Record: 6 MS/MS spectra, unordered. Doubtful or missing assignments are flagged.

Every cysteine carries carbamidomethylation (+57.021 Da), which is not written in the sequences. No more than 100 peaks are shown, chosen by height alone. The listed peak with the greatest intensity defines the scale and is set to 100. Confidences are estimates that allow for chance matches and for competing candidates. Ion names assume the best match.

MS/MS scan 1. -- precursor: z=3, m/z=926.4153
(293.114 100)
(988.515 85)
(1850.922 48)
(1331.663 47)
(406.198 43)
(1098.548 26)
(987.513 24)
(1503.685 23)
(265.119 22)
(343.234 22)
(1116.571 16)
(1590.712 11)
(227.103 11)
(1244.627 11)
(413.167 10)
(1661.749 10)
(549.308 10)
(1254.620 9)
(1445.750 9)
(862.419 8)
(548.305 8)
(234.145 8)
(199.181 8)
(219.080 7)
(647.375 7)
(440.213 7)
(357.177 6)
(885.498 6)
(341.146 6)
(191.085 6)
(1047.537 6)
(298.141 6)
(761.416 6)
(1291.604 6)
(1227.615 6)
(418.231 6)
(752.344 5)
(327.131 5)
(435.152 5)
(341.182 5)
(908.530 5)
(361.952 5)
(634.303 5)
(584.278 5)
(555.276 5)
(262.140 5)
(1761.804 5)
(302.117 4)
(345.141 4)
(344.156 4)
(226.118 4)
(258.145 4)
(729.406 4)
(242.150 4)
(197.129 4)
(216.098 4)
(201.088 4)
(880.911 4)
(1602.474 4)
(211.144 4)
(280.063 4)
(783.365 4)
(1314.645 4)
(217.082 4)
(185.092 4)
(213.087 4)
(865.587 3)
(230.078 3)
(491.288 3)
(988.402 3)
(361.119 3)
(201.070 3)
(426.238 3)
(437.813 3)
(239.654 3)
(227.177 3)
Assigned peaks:
a2: 191.085
b2-18: 201.070
b2: 219.080
y2: 262.140
b3-18: 302.117
y4: 418.231
b4: 435.152
y6: 634.303
y14^2: 752.344
y8: 862.419
y17^2: 880.911
y10: 1047.537
y12: 1291.604
y14: 1503.685
y15: 1590.712
y16: 1661.749
Interpretation: MSTDPEADGIVASPDDEGKDLSEGVDK (confidence 0.90)
PTMs: none; Formula: C113H181N29O50S; Precursor mass error: +0.3 ppm; Protein's organism: Saccharomyces cerevisiae; Neutral mass: 2776.224 Da

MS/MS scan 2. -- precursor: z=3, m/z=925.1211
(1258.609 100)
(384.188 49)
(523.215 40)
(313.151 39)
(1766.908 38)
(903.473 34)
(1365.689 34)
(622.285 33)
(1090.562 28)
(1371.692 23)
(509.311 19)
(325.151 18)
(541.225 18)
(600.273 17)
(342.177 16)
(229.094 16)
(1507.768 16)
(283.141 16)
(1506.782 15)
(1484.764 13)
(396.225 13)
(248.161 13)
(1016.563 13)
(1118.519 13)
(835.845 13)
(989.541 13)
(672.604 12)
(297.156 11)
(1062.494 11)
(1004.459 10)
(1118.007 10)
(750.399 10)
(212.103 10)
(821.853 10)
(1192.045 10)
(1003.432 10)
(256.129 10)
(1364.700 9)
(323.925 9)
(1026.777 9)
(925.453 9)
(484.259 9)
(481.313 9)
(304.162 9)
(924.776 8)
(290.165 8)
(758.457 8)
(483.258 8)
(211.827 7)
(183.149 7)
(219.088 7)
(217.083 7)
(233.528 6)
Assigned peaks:
internal PGG: 212.103
internal DT: 217.083
internal PGGA: 283.141
a3: 297.156
b3: 325.151
y7-17^2: 384.188
internal PGGAI: 396.225
internal PGGAIL: 509.311
b5-18: 523.215
b5: 541.225
y5: 600.273
b6-18: 622.285
y9: 1062.494
y11: 1258.609
y12: 1371.692
y13: 1484.764
y17: 1766.908
Interpretation: (-17.03)-QNVDTVFGYPGGAILPVYDAIHNSDK (confidence 0.90)
PTMs: cyclisation to pyroglutamate on the N-terminus; Formula: C126H185N31O40; Precursor mass error: +0.7 ppm; Protein's organism: Saccharomyces cerevisiae; Neutral mass: 2772.341 Da

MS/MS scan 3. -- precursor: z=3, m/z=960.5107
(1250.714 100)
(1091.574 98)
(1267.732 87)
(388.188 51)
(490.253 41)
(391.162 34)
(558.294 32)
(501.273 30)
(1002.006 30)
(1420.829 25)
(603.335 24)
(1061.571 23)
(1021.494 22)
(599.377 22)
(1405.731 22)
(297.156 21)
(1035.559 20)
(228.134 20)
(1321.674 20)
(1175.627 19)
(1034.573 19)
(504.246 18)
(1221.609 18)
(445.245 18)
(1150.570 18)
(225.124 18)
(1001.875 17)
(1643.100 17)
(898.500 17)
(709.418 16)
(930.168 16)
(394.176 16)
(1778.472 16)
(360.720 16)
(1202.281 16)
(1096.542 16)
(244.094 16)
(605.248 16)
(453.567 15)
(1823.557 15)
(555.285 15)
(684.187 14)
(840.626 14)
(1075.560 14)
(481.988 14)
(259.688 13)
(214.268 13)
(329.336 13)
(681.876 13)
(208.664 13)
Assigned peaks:
y4: 490.253
y5: 603.335
b8: 898.500
b9: 1061.571
y10: 1091.574
y13: 1405.731
Interpretation: ILNEFPLAYVNSINSIGNGLFIDVEK (confidence 0.60)
Neutral mass: 2878.510 Da

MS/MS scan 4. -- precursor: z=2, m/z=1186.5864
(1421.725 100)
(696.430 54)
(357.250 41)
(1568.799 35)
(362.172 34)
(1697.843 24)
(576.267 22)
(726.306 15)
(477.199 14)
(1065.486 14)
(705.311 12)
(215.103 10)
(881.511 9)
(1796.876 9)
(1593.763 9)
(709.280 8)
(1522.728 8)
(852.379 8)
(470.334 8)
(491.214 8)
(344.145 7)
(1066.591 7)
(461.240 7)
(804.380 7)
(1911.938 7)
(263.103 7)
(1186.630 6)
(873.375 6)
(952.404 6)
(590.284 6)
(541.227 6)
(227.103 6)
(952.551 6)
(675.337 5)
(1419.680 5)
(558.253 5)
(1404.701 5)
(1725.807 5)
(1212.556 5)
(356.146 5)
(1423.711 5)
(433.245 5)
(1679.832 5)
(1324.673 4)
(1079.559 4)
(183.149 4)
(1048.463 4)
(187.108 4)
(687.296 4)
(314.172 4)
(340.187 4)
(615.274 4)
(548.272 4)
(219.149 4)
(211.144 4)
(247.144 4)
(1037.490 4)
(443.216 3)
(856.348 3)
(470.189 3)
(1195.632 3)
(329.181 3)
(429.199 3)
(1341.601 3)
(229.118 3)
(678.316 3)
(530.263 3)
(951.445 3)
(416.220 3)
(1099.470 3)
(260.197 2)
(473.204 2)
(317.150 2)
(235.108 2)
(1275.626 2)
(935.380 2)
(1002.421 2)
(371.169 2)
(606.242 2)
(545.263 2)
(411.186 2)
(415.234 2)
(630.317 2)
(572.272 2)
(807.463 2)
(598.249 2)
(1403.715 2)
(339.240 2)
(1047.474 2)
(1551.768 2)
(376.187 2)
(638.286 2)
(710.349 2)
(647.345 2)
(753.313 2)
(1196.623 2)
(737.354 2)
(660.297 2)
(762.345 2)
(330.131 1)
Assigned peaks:
internal IP-28: 183.149
a2: 187.108
internal IP: 211.144
b2: 215.103
internal FV-28: 219.149
internal PE: 227.103
internal VE: 229.118
internal DF-28: 235.108
internal FV: 247.144
y2: 260.197
internal DF: 263.103
internal VDV: 314.172
y3-18: 339.240
internal PEI: 340.187
internal DVE: 344.145
internal PEE: 356.146
y3: 357.250
b3: 362.172
internal NAGQ: 371.169
internal VEF: 376.187
a4: 433.245
internal VDVE: 443.216
b4: 461.240
internal PEEN: 470.189
y4: 470.334
internal DFVD: 477.199
internal DVEF: 491.214
internal PEENA: 541.227
a5: 548.272
b5-18: 558.253
b5: 576.267
internal PEENAG: 598.249
a6: 647.345
b6: 675.337
y6: 696.430
b7: 804.380
y7-17: 807.463
y8: 881.511
b8: 951.445
y9: 952.551
y10: 1066.591
y11: 1195.632
y12: 1324.673
y13-18: 1403.715
y13-17: 1404.701
y13: 1421.725
y14-17: 1551.768
y14: 1568.799
y15-18: 1679.832
y15: 1697.843
y17: 1911.938
Interpretation: VDFVDVEFPEENAGQPEIPLK (confidence 0.99)
PTMs: none; Formula: C108H162N24O36; Precursor mass error: -0.0 ppm; Protein's organism: Saccharomyces cerevisiae; Neutral mass: 2371.158 Da

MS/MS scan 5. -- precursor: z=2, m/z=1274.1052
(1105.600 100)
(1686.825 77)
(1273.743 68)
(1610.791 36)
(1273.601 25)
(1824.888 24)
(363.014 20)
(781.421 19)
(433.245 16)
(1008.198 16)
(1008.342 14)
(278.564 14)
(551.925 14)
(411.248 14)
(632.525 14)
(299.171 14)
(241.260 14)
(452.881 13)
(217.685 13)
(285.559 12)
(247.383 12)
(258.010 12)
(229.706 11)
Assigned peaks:
y7: 781.421
y10: 1105.600
y14: 1610.791
y16: 1824.888
Interpretation: SPLYDFDVNEFDPQVLFSTGTR (confidence 0.60)
Neutral mass: 2546.196 Da

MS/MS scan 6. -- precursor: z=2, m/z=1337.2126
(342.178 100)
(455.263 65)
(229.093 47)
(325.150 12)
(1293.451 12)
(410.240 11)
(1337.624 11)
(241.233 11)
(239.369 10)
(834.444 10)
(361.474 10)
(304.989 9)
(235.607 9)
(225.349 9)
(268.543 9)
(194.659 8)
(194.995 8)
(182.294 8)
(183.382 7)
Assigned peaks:
b2: 229.093
b3-17: 325.150
b3: 342.178
b4: 455.263
y7: 834.444
Interpretation: NNLLIPDLSIQNDIYLNDLMITK (confidence 0.60)
Neutral mass: 2672.411 Da

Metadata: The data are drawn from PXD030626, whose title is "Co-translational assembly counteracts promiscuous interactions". Taxon: Saccharomyces cerevisiae. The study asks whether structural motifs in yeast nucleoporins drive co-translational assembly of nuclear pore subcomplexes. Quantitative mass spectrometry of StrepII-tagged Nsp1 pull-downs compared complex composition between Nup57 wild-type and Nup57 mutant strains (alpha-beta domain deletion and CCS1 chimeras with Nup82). Digestion of the proteins employed trypsin. These spectra were measured on Orbitrap Fusion Lumos. Where isotope peaks gave a fragment's charge, it was converted to its singly charged m/z.